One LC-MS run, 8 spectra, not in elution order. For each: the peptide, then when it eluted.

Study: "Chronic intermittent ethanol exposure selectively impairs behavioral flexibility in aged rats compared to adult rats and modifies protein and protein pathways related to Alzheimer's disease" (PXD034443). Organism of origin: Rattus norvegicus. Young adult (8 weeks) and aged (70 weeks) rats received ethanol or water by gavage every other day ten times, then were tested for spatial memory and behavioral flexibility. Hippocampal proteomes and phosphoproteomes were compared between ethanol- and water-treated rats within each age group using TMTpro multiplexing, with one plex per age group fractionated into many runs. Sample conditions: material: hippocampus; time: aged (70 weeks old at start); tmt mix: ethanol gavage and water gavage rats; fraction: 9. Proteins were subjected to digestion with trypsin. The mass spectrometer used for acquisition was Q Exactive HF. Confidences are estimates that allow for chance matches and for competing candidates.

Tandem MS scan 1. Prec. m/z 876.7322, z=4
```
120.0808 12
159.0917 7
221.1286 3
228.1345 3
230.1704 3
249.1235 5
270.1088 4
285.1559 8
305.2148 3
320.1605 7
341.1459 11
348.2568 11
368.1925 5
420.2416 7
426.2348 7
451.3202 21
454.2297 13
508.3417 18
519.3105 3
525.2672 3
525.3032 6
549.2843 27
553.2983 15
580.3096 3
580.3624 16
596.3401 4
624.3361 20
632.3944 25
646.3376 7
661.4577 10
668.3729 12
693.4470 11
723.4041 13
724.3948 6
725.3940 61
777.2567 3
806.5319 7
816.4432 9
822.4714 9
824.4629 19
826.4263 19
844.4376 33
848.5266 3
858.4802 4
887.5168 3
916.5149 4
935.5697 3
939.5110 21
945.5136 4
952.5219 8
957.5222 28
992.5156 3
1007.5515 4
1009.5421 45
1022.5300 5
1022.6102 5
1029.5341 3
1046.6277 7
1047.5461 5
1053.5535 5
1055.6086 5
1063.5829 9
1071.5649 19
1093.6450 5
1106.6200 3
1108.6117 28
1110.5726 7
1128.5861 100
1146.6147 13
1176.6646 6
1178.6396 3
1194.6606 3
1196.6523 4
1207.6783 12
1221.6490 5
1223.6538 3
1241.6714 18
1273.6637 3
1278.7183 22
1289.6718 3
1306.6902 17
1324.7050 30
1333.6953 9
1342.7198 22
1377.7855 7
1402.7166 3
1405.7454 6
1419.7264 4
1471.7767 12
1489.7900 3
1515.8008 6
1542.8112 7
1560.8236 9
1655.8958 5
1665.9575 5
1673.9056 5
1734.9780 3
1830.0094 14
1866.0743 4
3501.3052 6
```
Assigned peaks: 451.3202: y_1 +K[TMTpro], 508.3417: y_2 +G, 668.3729: y_3 +C[Carbamidomethyl], 725.3940: y_4 +G, 824.4629: y_5 +V, 952.5219: y_6 +Q, 1009.5421: y_7 +G, 1108.6117: y_8 +V, 1207.6783: y_9 +V, 1278.7183: y_10 +A, 1377.7855: y_11 +V, 420.2416: b_1 +[TMTpro]-D, 549.2843: b_2 +E, 646.3376: b_3 +P, 844.4376: b_5 +PT, 957.5222: b_6 +L, 1071.5649: b_7 +N, 1128.5861: b_8 +G, 1241.6714: b_9 +I, 1342.7198: b_10 +T, 1489.7900: b_11 +F, 1560.8236: b_12 +A, 1673.9056: b_13 +I, 992.5156: y_7-NH3, 858.4802: y_15-H2O++, 826.4263: b_5-H2O, 939.5110: b_6-H2O, 1053.5535: b_7-H2O, 1110.5726: b_8-H2O, 1223.6538: b_9-H2O, 1324.7050: b_10-H2O, 1471.7767: b_11-H2O, 1655.8958: b_13-H2O, 816.4432: a_5, 221.1286: internal TF-CO, 228.1345: internal LN, 249.1235: internal TF, 270.1088: internal PDG, 285.1559: internal LNG, 320.1605: internal TFA, 341.1459: internal PDGA, 426.2348: internal PTLN, 454.2297: internal PDGAL, 553.2983: internal PDGALV, 580.3096: internal PPTLNG, 596.3401: internal PTLNGI, 120.0808: imm. F, 305.2148: cleaved tag
Best hit: [TMTpro]-DEPPTLNGITFAIPDGALVAVVGQVGC[Carbamidomethyl]GK[TMTpro] (very strong)
Retention time: 104.9 min

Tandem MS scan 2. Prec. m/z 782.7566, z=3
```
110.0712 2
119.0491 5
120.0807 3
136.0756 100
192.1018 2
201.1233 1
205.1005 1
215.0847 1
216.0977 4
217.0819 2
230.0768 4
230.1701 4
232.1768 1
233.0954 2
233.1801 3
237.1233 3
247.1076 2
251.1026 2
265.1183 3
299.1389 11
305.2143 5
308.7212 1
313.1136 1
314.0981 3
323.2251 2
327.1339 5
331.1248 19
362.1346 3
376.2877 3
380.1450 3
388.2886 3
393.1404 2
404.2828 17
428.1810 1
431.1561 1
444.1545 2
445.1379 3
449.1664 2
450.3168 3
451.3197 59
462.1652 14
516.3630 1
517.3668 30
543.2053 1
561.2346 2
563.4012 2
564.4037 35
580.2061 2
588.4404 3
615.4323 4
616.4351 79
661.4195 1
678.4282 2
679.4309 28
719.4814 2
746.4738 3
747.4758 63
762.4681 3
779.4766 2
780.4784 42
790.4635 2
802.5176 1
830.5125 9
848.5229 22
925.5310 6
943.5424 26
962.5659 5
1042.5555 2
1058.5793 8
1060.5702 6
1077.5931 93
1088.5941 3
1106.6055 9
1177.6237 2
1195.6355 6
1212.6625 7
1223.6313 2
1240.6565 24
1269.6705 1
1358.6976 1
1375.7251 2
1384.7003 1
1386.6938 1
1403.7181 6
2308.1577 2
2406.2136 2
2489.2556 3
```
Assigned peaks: 451.3197: y_1 +K[TMTpro], 564.4037: y_2 +I, 679.4309: y_3 +D, 780.4784: y_4 +T, 943.5424: y_5 +Y, 1106.6055: y_6 +Y, 1269.6705: y_7 +Y, 1384.7003: y_8 +D, 404.2828: b_1 +[TMTpro]-V, 517.3668: b_2 +L, 616.4351: b_3 +V, 747.4758: b_4 +M, 848.5229: b_5 +T, 962.5659: b_6 +N, 1077.5931: b_7 +D, 1240.6565: b_8 +Y, 1403.7181: b_9 +Y, 661.4195: y_3-H2O, 762.4681: y_4-H2O, 925.5310: y_5-H2O, 1088.5941: y_6-H2O, 830.5125: b_5-H2O, 1060.5702: b_7-NH3, 1223.6313: b_8-NH3, 1386.6938: b_9-NH3, 376.2877: a_1, 588.4404: a_3, 719.4814: a_4, 1212.6625: a_8, 1375.7251: a_9, 205.1005: internal MT-CO, 215.0847: internal MT-H2O, 216.0977: internal TN, 217.0819: internal TD, 230.0768: internal ND, 233.0954: internal MT, 237.1233: internal YT-CO, 247.1076: internal YT-H2O, 265.1183: internal YT, 299.1389: internal YY-CO, 313.1136: internal TND-H2O, 327.1339: internal YY, 331.1248: internal TND, 362.1346: internal YTD-H2O, 380.1450: internal YTD, 393.1404: internal NDY, 428.1810: internal YYT, 462.1652: internal MTND, 543.2053: internal YYTD, 136.0756: imm. Y, 305.2143: cleaved tag
Best hit: [TMTpro]-VLVMTNDYYYTDIK[TMTpro] (very strong)
Retention time: 86.5 min

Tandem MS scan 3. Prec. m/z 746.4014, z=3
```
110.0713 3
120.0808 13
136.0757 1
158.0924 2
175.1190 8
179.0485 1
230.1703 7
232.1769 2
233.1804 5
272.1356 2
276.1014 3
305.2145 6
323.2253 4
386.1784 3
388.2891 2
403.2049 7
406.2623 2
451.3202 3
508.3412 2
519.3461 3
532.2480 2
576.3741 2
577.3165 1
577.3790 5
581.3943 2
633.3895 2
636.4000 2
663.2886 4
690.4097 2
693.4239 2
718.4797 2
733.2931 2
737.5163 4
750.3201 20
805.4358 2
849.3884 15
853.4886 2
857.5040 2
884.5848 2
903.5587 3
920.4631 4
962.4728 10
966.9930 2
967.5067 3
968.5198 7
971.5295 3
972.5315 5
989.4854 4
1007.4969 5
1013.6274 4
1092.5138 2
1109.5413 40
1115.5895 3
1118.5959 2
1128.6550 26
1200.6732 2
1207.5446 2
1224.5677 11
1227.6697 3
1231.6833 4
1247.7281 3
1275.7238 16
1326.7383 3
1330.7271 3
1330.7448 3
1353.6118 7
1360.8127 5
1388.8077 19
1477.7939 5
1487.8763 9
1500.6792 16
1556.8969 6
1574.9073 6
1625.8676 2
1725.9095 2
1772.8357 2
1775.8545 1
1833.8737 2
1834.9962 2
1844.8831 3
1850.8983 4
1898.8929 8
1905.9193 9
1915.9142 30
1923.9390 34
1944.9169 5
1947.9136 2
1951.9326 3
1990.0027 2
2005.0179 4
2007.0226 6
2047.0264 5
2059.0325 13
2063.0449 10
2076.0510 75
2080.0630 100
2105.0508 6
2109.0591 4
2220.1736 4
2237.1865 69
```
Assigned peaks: 175.1190: y_1 +R, 403.2049: y_3 +NN, 532.2480: y_4 +E, 663.2886: y_5 +M, 750.3201: y_6 +S, 849.3884: y_7 +V, 962.4728: y_8 +L, 1109.5413: y_9 +F, 1224.5677: y_10 +D, 1353.6118: y_11 +E, 1500.6792: y_12 +F, 737.5163: b_1 +[TMTpro]-K[TMTpro], 884.5848: b_2 +F, 1013.6274: b_3 +E, 1128.6550: b_4 +D, 1275.7238: b_5 +F, 1388.8077: b_6 +L, 1487.8763: b_7 +V, 1574.9073: b_8 +S, 1834.9962: b_10 +ME, 158.0924: y_1-NH3, 272.1356: y_2-NH3, 386.1784: y_3-NH3, 733.2931: y_6-NH3, 1092.5138: y_9-NH3, 1207.5446: y_10-NH3, 1556.8969: b_8-H2O, 1247.7281: a_5, 1360.8127: a_6, 2237.1865: prec, 120.0808: imm. F, 305.2145: cleaved tag
Best hit: [TMTpro]-K[TMTpro]FEDFLVSMENNR (very strong)
Retention time: 79.8 min

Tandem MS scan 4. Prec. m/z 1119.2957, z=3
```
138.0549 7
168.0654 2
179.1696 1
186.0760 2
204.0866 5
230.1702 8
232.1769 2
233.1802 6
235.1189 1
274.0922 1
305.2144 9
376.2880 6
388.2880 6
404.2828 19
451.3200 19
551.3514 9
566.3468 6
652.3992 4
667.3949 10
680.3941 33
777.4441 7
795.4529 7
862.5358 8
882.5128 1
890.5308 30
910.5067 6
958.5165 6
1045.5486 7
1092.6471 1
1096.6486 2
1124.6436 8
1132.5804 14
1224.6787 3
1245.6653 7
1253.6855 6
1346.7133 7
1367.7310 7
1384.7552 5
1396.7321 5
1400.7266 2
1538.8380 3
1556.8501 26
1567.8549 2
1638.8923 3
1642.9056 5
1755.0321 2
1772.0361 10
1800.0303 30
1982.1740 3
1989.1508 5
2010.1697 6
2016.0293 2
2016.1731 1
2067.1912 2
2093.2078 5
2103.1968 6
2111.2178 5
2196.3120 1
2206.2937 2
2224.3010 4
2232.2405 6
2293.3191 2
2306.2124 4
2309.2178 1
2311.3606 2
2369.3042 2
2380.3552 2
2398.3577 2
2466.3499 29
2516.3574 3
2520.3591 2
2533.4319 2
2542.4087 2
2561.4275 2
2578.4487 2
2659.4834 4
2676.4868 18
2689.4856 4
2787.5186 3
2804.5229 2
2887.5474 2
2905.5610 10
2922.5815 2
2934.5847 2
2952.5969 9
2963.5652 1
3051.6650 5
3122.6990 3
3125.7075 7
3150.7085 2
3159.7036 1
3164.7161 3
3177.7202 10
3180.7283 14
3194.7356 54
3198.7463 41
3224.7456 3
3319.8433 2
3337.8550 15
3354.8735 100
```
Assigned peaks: 451.3200: y_1 +K[TMTpro], 566.3468: y_2 +D, 667.3949: y_3 +T, 795.4529: y_4 +Q, 958.5165: y_5 +Y, 1045.5486: y_6 +S, 1132.5804: y_7 +S, 1245.6653: y_8 +L, 1346.7133: y_9 +T, 1556.8501: y_11 +PL, 1989.1508: y_12 +K[TMTpro], 2103.1968: y_13 +N, 2232.2405: y_14 +E, 2369.3042: y_15 +H, 2466.3499: y_16 +P, 2676.4868: y_18 +PL, 2952.5969: y_20 +FE, 404.2828: b_1 +[TMTpro]-V, 551.3514: b_2 +F, 680.3941: b_3 +E, 777.4441: b_4 +P, 890.5308: b_5 +L, 1124.6436: b_7 +PH, 1253.6855: b_8 +E, 1367.7310: b_9 +N, 1800.0303: b_10 +K[TMTpro], 2010.1697: b_12 +PL, 2111.2178: b_13 +T, 2224.3010: b_14 +L, 2398.3577: b_16 +SS, 2561.4275: b_17 +Y, 2689.4856: b_18 +Q, 2905.5610: b_20 +TD, 1538.8380: y_11-H2O, 1224.6787: y_16-H2O++, 2787.5186: y_19-H2O, 2934.5847: y_20-H2O, 2093.2078: b_13-H2O, 2206.2937: b_14-H2O, 2293.3191: b_15-H2O, 2380.3552: b_16-H2O, 2887.5474: b_20-H2O, 376.2880: a_1, 652.3992: a_3, 862.5358: a_5, 1096.6486: a_7, 1772.0361: a_10, 1982.1740: a_12, 2196.3120: a_14, 2533.4319: a_17, 235.1189: internal PH, 910.5067: internal PHENK[TMTpro], 305.2144: cleaved tag
Best hit: [TMTpro]-VFEPLPHENK[TMTpro]PLTLSSYQTDK[TMTpro] (very strong)
Retention time: 67.6 min

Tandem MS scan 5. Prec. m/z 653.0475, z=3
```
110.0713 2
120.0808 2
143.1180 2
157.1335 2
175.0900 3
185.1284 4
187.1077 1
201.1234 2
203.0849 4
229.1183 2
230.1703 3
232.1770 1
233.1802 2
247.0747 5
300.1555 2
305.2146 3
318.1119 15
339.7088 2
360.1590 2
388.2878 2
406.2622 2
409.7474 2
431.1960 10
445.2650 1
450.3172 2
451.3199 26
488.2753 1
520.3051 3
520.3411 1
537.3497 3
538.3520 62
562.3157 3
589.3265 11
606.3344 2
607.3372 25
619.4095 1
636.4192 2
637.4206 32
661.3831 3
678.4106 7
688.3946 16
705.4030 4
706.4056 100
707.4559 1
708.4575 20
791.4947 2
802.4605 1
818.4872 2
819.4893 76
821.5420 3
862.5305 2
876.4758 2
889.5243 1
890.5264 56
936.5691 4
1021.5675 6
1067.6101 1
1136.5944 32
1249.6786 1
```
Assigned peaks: 451.3199: y_1 +K[TMTpro], 538.3520: y_2 +S, 637.4206: y_3 +V, 708.4575: y_4 +A, 821.5420: y_5 +L, 936.5691: y_6 +D, 1067.6101: y_7 +M, 406.2622: b_1 +[TMTpro]-T, 520.3051: b_2 +N, 607.3372: b_3 +S, 706.4056: b_4 +V, 819.4893: b_5 +I, 890.5264: b_6 +A, 1021.5675: b_7 +M, 1136.5944: b_8 +D, 1249.6786: b_9 +L, 520.3411: y_2-H2O, 619.4095: y_3-H2O, 589.3265: b_3-H2O, 688.3946: b_4-H2O, 802.4605: b_5-NH3, 678.4106: a_4, 791.4947: a_5, 862.5305: a_6, 157.1335: internal IA-CO, 175.0900: internal AM-CO, 185.1284: internal IA, 187.1077: internal SV, 201.1234: internal DL-CO, 203.0849: internal AM, 229.1183: internal DL, 247.0747: internal MD, 300.1555: internal DLA, 318.1119: internal AMD, 360.1590: internal MDL, 431.1960: internal IAMD, 305.2146: cleaved tag
Best hit: [TMTpro]-TNSVIAMDLAVSK[TMTpro] (very strong)
Retention time: 78.5 min

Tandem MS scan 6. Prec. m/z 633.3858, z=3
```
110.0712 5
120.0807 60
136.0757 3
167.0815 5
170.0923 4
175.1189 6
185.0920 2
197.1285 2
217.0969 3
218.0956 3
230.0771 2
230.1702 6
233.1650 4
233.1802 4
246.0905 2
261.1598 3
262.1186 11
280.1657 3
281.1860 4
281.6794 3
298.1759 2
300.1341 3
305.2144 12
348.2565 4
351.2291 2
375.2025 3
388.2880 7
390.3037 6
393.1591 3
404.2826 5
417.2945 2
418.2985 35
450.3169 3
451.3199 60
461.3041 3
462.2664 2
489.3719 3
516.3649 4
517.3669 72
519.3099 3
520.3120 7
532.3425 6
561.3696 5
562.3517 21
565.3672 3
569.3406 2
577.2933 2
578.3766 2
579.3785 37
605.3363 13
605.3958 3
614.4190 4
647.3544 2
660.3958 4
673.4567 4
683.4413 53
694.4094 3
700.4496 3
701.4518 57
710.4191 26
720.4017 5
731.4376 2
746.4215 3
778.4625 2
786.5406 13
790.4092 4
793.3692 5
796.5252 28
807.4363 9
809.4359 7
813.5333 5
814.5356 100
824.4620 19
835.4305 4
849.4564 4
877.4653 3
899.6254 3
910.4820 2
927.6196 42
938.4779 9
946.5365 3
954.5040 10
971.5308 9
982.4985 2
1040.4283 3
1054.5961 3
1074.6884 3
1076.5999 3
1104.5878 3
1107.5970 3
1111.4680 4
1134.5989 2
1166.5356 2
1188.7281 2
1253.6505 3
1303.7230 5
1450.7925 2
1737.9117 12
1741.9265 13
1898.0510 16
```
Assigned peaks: 451.3199: y_1 +K[TMTpro], 579.3785: y_2 +Q, 710.4191: y_3 +M, 824.4620: y_4 +N, 971.5308: y_5 +F, 418.2985: b_1 +[TMTpro]-I, 517.3669: b_2 +V, 614.4190: b_3 +P, 701.4518: b_4 +S, 814.5356: b_5 +L, 927.6196: b_6 +L, 1074.6884: b_7 +F, 1188.7281: b_8 +N, 561.3696: y_2-H2O, 562.3517: y_2-NH3, 281.6794: y_2-NH3++, 807.4363: y_4-NH3, 954.5040: y_5-NH3, 683.4413: b_4-H2O, 796.5252: b_5-H2O, 390.3037: a_1, 489.3719: a_2, 673.4567: a_4, 786.5406: a_5, 899.6254: a_6, 167.0815: internal PS-H2O, 185.0920: internal PS, 197.1285: internal VP, 218.0956: internal NM-CO, 233.1650: internal LF-CO, 246.0905: internal NM, 261.1598: internal LF, 262.1186: internal FN, 280.1657: internal PSL-H2O, 298.1759: internal PSL, 375.2025: internal LFN, 393.1591: internal FNM, 120.0807: imm. F, 305.2144: cleaved tag
Best hit: [TMTpro]-IVPSLLFNMQK[TMTpro] (very strong)
Retention time: 95.3 min

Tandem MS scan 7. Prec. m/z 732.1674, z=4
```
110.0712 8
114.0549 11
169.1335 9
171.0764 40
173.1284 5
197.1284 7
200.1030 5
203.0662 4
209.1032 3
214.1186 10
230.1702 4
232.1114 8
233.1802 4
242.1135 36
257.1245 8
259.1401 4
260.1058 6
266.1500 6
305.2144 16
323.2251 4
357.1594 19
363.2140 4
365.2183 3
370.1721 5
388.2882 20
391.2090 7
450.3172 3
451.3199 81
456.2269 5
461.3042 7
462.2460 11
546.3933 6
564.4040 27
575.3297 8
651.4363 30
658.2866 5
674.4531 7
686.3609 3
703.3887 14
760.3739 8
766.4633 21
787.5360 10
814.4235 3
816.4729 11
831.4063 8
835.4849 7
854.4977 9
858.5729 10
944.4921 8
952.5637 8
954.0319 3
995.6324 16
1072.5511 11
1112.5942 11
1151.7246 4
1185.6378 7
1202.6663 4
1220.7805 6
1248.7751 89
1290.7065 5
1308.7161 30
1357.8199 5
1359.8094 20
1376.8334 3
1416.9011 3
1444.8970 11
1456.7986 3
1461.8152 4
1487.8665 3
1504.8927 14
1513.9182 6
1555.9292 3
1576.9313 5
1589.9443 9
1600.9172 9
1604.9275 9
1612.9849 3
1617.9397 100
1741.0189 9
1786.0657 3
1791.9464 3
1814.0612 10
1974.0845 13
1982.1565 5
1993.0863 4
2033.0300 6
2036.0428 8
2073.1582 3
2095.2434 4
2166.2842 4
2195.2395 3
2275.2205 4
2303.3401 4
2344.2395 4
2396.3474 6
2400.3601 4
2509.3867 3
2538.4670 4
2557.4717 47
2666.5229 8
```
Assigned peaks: 451.3199: y_1 +K[TMTpro], 564.4040: y_2 +L, 651.4363: y_3 +S, 766.4633: y_4 +D, 952.5637: y_6 +VS, 1112.5942: y_7 +C[Carbamidomethyl], 1308.7161: y_9 +PV, 1741.0189: y_10 +K[TMTpro], 1982.1565: y_12 +QL, 2095.2434: y_13 +L, 2166.2842: y_14 +A, 2303.3401: y_15 +H, 114.0549: b_1 +[Acetyl]-A, 171.0764: b_2 +G, 242.1135: b_3 +A, 370.1721: b_4 +Q, 760.3739: b_8, 831.4063: b_9 +A, 944.4921: b_10 +L, 1072.5511: b_11 +Q, 1185.6378: b_12 +L, 1617.9397: b_13 +K[TMTpro], 1814.0612: b_15 +PV, 1974.0845: b_16 +C[Carbamidomethyl], 2073.1582: b_17 +V, 2275.2205: b_19 +SD, 546.3933: y_2-H2O, 835.4849: y_5-H2O, 1290.7065: y_9-H2O, 2538.4670: y_18-H2O, 2666.5229: y_19-H2O, 1600.9172: b_13-NH3, 2344.2395: b_20-H2O, 214.1186: a_3, 1589.9443: a_13, 1786.0657: a_15, 169.1335: internal PV-CO, 197.1284: internal PV, 200.1030: internal AQ, 203.0662: internal SD, 209.1032: internal HA, 232.1114: internal VC[Carbamidomethyl]-CO, 257.1245: internal GAQ, 260.1058: internal VC[Carbamidomethyl], 357.1594: internal PVC[Carbamidomethyl], 391.2090: internal PGVH, 456.2269: internal PVC[Carbamidomethyl]V, 462.2460: internal PGVHA, 575.3297: internal PGVHAL, 658.2866: internal PVC[Carbamidomethyl]VSD, 674.4531: internal QLK[TMTpro], 787.5360: internal LQLK[TMTpro], 110.0712: imm. H, 305.2144: cleaved tag
Best hit: [Acetyl]-AGAQPGVHALQLK[TMTpro]PVC[Carbamidomethyl]VSDSLK[TMTpro] (very strong)
Retention time: 72.1 min

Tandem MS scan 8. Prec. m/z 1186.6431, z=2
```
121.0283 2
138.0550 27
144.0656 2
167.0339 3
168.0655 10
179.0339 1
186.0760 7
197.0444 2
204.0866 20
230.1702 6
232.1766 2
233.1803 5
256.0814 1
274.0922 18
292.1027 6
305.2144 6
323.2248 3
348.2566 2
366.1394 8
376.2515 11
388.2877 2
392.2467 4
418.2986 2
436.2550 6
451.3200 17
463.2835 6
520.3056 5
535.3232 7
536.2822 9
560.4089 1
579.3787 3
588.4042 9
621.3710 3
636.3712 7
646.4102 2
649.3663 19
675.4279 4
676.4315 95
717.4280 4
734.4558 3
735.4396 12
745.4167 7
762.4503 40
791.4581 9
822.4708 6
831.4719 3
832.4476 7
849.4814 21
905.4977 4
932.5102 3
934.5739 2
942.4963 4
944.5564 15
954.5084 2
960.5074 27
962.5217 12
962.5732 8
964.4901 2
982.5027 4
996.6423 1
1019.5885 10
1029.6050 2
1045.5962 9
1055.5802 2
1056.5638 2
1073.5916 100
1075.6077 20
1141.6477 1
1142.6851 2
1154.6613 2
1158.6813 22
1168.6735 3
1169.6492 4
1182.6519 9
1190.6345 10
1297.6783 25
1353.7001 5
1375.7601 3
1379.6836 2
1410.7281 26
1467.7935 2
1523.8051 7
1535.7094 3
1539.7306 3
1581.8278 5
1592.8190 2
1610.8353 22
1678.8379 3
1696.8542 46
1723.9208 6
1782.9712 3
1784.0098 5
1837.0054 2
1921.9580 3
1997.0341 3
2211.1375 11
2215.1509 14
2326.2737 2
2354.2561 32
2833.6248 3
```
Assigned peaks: 451.3200: y_1 +K[TMTpro], 579.3787: y_2 +Q, 676.4315: y_3 +P, 791.4581: y_4 +D, 905.4977: y_5 +N, 962.5217: y_6 +G, 1075.6077: y_7 +I, 1190.6345: y_8 +D, 1353.7001: y_9 +Y, 1410.7281: y_10 +G, 1523.8051: y_11 +L, 1610.8353: y_12 +S, 1723.9208: y_13 +I, 1837.0054: y_14 +L, 1997.0341: y_15 +C[Carbamidomethyl], 376.2515: b_1 +[TMTpro]-A, 536.2822: b_2 +C[Carbamidomethyl], 649.3663: b_3 +L, 762.4503: b_4 +I, 849.4814: b_5 +S, 962.5732: b_6 +L, 1019.5885: b_7 +G, 1182.6519: b_8 +Y, 1297.6783: b_9 +D, 1467.7935: b_11 +IG, 1581.8278: b_12 +N, 1696.8542: b_13 +D, 1921.9580: b_15 +PQ, 1592.8190: y_12-H2O, 831.4719: b_5-H2O, 944.5564: b_6-H2O, 1678.8379: b_13-H2O, 348.2566: a_1, 621.3710: a_3, 734.4558: a_4, 934.5739: a_6, 1154.6613: a_8, 305.2144: cleaved tag
Best hit: [TMTpro]-AC[Carbamidomethyl]LISLGYDIGNDPQK[TMTpro] (very strong)
Retention time: 83.9 min